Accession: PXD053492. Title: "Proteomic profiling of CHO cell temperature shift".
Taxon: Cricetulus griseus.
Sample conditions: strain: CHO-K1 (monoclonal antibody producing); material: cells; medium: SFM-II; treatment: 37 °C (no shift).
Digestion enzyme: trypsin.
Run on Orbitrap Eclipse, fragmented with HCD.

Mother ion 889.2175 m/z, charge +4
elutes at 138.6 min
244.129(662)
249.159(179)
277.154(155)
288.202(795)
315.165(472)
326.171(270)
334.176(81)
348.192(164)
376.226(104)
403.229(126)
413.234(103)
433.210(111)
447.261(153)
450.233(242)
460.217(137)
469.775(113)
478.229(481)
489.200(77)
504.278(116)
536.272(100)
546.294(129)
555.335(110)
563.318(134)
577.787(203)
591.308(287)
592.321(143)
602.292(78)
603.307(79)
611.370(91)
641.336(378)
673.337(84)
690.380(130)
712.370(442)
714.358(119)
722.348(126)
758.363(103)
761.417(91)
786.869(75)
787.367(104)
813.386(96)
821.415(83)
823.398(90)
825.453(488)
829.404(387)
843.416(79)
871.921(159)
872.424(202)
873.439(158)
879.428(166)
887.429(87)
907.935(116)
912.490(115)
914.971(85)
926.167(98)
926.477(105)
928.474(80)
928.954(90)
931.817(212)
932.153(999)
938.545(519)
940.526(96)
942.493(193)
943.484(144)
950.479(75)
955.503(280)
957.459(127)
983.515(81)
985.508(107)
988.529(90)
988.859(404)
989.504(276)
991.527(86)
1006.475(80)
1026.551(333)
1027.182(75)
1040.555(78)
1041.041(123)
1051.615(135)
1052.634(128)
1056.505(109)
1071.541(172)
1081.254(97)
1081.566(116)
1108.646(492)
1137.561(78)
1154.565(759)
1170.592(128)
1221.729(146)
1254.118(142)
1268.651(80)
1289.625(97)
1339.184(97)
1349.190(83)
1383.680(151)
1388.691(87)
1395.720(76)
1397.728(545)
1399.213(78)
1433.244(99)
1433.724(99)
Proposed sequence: SGVAYIVAPSGSAADKVVIEACDELGIILAHTDLR
Est. probability: 99%
Mods: none
Elemental formula: C156H257N41O51S
Mass error: -2.5 ppm
Intensity explained: 42%
Protein: Bifunctional purine biosynthesis protein ATIC (Atic, G3I1V4)
Location: 554-588
Observed mass: 3552.841 Da
Residues whose order the peaks leave open: S1-V3, P9-K16, V17-E24, L34-R35
Identified fragments: b3 (244.13), y2 (288.20), b4 (315.17), int(VAY) (334.18), int(AYI) (348.19), y3 (403.23), y7^2 (413.23), int(VAYI) (447.26), a5 (450.23), b5-H2O (460.22), y8^2 (469.78), b5 (478.23), y4 (504.28), a6 (563.32), b6 (591.31), y11^2 (611.37), y5 (641.34), b7 (690.38), y6 (712.37), b8 (761.42), y7 (825.45), y27^3 (931.82), y8 (938.55), y28^3 (955.50), y29^3 (988.53), y19^2 (1040.56), y9 (1051.62), b12-H2O (1071.54), y10 (1108.65), y11 (1221.73)